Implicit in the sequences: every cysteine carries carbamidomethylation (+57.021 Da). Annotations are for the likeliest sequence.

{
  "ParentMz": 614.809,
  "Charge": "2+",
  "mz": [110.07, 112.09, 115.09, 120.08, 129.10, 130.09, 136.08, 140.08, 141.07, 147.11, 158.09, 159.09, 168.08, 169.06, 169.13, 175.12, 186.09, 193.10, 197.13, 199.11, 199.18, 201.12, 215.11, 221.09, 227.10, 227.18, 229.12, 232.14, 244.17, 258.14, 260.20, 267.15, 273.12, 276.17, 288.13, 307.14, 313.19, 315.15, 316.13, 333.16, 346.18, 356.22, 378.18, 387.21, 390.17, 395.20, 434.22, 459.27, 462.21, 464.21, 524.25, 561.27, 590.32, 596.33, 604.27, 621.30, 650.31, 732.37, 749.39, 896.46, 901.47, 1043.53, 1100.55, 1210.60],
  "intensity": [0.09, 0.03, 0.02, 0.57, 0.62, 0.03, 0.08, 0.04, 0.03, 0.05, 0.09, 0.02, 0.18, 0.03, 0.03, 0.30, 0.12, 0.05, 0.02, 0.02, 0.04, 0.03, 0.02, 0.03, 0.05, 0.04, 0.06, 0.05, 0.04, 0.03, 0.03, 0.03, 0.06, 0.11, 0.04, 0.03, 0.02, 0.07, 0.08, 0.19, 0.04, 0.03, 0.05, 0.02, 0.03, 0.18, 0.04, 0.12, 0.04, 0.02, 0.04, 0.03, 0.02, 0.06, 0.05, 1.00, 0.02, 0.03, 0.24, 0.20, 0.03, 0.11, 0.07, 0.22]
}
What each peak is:
  175.12 y1 +R
  232.14 y2 +G
  395.20 y3 +Y
  524.25 y4 +E
  621.30 y5 +P
  749.39 y6 +K
  896.46 y7 +F
  1043.53 y8 +F
  1100.55 y9 +G
  186.09 b2 +QG
  333.16 b3 +F
  215.11 y2-NH3
  378.18 y3-NH3
  604.27 y5-NH3
  732.37 y6-NH3
  168.08 b2-H2O
  169.06 b2-NH3
  315.15 b3-H2O
  316.13 b3-NH3
  462.21 b4-H2O
  158.09 a2
  193.10 int. YG-CO
  199.11 int. PE-CO
  221.09 int. YG
  227.10 int. PE
  276.17 int. FK
  390.17 int. PEY
  112.09 R-NH3 immonium
  120.08 F immonium
  136.08 Y immonium
Interpretation: QGFFKPEYGR
Posterior probability: 0.99
PTMs: none
Chemical formula: C58H81N15O15
Intensity explained: 67%
Bonds covered: 9 of 9
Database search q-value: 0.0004
Order taken from the database: none

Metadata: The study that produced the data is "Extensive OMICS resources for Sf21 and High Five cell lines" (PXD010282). Species listed for the study: Spodoptera frugiperda and Trichoplusia ni. Sample details: strain: Sf21; material: cells; extract: tryptic peptides, high pH reversed-phase prefractionated; method: MaxQuant Andromeda peak list, HCD FTMS. Cleaved with trypsin. Multiply charged fragments may be listed at their singly charged m/z, since the data were charge-deconvoluted.